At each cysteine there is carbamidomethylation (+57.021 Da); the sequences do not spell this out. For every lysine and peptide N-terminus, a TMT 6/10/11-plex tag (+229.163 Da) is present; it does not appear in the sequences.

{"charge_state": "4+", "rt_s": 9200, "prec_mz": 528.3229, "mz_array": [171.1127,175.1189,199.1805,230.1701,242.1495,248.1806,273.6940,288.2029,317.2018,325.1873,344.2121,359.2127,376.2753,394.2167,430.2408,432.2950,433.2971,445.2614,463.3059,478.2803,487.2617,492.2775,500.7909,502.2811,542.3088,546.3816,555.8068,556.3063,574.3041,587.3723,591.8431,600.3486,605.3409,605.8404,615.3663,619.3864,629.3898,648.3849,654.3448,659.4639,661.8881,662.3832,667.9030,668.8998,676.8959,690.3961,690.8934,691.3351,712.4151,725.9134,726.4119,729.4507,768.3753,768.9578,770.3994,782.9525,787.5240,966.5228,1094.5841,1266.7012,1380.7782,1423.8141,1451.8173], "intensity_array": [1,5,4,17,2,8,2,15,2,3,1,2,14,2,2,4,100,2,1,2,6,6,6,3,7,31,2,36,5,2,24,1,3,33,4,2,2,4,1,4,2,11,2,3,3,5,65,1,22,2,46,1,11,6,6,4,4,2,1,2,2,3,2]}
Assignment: SQEGRPVQVIGALIGK
Assignment confidence: 99%
Alternative assignments: n/a
Modified residues: only the fixed ones
Molecular formula: C88[13C]8H166N24[15N]2O26
Error: -2.4 ppm
Explained intensity: 70%
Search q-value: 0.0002
Source protein: COP9 signalosome complex subunit 6 (COPS6, Q7L5N1)
Observed mass: 2109.262 Da
Peak assignments: 171.1127 (internal IG), 230.1701 (tag ion), 242.1495 (internal IGA), 273.6940 (y3(2+)), 317.2018 (b1), 325.1873 (internal PVQ), 376.2753 (y1), 394.2167 (b5(2+)), 433.2971 (y2), 445.2614 (b2), 492.2775 (b7(2+)), 546.3816 (y3), 556.3063 (b8(2+)), 574.3041 (b3), 605.8404 (b9(2+)), 659.4639 (y4), 662.3832 (b10(2+)), 690.8934 (b11(2+)), 726.4119 (b12(2+)), 770.3994 (b5-NH3), 782.9525 (b13(2+)), 787.5240 (y6), 966.5228 (b7-NH3), 1094.5841 (b8-NH3), 1380.7782 (b11), 1423.8141 (a12), 1451.8173 (b12)

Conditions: Sampled organism(s): Homo sapiens. The proteins were cleaved with trypsin. MS/MS on Q Exactive, fragmentation by HCD.